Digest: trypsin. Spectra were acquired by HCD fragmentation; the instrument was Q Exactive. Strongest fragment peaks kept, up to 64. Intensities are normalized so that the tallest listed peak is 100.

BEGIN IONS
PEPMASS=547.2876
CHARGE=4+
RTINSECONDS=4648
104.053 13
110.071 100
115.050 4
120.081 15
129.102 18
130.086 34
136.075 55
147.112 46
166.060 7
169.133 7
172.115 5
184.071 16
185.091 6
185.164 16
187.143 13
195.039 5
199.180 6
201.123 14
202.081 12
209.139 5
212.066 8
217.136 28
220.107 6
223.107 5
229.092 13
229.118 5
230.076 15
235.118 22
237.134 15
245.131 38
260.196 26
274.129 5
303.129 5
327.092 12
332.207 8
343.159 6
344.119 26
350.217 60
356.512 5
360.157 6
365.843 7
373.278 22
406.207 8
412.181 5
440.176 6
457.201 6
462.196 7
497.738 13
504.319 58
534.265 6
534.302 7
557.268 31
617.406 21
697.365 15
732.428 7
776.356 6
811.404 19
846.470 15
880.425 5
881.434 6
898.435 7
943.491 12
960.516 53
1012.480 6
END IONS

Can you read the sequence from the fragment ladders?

Precursor m/z = 547.2876, charge = 4+, neutral mass = 2185.121 Da.

The y-ion series, read from the C-terminus, with a start of 19.018 (water plus a proton):
y1 147.112: +128.094 = K
y2 260.196: +113.084 = L/I
y3 373.278: +113.082 = L/I
y4 504.319: +131.041 = M
y5 617.406: +113.087 = L/I
y6 732.428: +115.022 = D
y7 846.470: +114.042 = N
y8 960.516: +114.046 = N
Last y -> MH+ (whole peptide): 1225.61 = a stretch of undetermined residues

From the N-terminus, the b series, with one proton (1.007) as its origin:
b(n) 350.217: +349.210 = a stretch of undetermined residues
b(n) 534.302: +184.085 = possibly P + S
b(n) 697.365: +163.063 = Y
b(n) 811.404: +114.039 = N
b(n) 898.435: +87.031 = S
b(n) 1012.480: +114.045 = N

Across the two ladders, b 1012.480 to the complement of y 960.516: 214.14 = possibly L/I + T

That gives [gap 349.210][gap 184.085]YNSN[gap 214.14]NNDLMLLK; these steps do not settle the rest. L = Leu or Ile.

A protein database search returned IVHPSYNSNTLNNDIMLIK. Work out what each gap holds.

IVH weighs 349.211, for the gap of 349.210.
PS weighs 184.085, for the gap of 184.085.
TL weighs 214.132, for the gap of 214.14.
Calculated mass 2185.120 Da; observed 2185.121 Da.

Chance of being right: 99%
Fragment ions: y1 = 147.112 | y2 = 260.196 | y3 = 373.278 | y3^2 = 187.143 | y4 = 504.319 | y5 = 617.406 | y6 = 732.428 | y7 = 846.470 | y8 = 960.516 | b3 = 350.217 | b5 = 534.302 | b6 = 697.365 | b7 = 811.404 | b7^2 = 406.207 | b8 = 898.435 | b9 = 1012.480 | b10^2 = 557.268 | y1-H2O = 129.102 | y1-NH3 = 130.086 | y8-NH3 = 943.491 | b3-H2O = 332.207 | b8-H2O = 880.425 | b9-H2O^2 = 497.738 | b14-H2O^2 = 776.356 | a2 = 185.164 | internal NS-H2O = 184.071 | internal PS = 185.091 | internal DI-CO = 201.123 | internal NS = 202.081 | internal VH-CO = 209.139 | internal IM-CO = 217.136 | internal NN = 229.092 | internal DI = 229.118 | internal ND = 230.076 | internal HP = 235.118 | internal VH = 237.134 | internal IM = 245.131 | internal SNT = 303.129 | internal NDI = 343.159 | internal NND = 344.119 | internal DIM = 360.157 | internal LNND = 457.201 | internal PSYN = 462.196 | M immonium = 104.053 | H immonium = 110.071 | Y immonium = 136.075